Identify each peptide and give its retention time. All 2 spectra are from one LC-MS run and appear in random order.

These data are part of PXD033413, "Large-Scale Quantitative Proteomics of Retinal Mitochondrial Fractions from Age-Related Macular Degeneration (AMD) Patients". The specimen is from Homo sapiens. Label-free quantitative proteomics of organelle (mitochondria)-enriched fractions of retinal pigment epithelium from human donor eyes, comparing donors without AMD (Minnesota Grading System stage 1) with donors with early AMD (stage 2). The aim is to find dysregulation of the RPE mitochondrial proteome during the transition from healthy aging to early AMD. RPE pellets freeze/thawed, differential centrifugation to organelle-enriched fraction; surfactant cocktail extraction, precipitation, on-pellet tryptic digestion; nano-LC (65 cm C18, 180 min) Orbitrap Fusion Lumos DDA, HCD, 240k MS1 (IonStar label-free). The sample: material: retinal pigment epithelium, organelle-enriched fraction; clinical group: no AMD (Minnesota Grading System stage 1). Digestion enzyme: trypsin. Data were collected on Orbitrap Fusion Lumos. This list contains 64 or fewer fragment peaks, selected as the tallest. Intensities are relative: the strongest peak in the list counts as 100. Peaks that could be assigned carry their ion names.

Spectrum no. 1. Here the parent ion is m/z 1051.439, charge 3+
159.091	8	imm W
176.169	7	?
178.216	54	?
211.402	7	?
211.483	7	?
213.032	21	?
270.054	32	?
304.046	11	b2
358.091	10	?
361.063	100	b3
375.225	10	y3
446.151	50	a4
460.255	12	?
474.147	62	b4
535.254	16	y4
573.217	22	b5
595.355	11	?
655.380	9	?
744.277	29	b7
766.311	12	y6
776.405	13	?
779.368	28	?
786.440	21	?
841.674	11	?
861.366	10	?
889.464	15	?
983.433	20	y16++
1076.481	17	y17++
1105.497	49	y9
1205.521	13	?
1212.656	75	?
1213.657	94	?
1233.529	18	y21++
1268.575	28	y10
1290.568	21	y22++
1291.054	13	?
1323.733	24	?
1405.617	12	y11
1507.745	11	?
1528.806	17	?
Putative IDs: {"C[Pyro-carbamidomethyl]C[Carbamidomethyl]GLVNGAADWGNNFQHYPELC[Carbamidomethyl]AC[Carbamidomethyl]LDK": "90%"}
RT (min): 130.3

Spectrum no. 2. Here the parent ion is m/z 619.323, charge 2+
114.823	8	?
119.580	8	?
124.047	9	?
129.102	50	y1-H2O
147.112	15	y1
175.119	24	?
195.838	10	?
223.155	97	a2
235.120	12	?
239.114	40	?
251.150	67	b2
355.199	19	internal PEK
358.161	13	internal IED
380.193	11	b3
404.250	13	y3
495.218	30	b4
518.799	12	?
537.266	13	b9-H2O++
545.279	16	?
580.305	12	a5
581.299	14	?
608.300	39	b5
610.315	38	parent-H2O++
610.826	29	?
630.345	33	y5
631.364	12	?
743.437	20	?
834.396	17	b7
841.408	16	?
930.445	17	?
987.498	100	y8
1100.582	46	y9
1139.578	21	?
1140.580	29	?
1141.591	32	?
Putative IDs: {"HIEDLPEKEK": "99%"}
RT (min): 23.7